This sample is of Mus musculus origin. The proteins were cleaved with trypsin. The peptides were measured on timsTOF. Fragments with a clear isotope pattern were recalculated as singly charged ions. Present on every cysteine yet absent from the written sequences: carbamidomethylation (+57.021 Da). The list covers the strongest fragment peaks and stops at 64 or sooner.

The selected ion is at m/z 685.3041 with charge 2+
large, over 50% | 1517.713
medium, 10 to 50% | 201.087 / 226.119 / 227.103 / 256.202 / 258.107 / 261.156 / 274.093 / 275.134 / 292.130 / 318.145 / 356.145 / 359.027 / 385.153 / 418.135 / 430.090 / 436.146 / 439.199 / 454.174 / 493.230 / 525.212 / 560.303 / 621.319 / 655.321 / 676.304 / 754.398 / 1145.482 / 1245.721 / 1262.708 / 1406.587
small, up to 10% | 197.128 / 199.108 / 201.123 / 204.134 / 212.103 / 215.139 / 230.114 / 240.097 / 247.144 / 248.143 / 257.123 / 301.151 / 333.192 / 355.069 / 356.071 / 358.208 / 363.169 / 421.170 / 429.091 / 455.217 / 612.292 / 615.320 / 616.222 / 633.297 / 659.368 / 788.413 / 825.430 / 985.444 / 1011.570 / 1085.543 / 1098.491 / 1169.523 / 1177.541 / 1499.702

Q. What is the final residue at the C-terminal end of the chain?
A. Lysine, K.

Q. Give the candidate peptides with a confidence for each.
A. (pyro)-QLCCAVEQHNK
Certainty: 0.99

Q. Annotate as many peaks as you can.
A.
| m/z | ion |
|---|---|
| 655.321 | y5+ |
| 385.153 | b3+ |
| 676.304 | precursor-H2O++ |
| 261.156 | y2+ |
| 1145.482 | y9+ |
| 493.230 | y8++ |
| 985.444 | y8+ |
| 825.430 | y7+ |
| 197.128 | a2+ |
| 616.222 | b5+ |

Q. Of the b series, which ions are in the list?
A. b3 and b5.

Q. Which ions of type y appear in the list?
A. y2, y5, y7, y8 and y9.

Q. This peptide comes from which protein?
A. GRIP and coiled-coil domain-containing protein 2 (Gcc2, Q8CHG3), residues 409 to 419.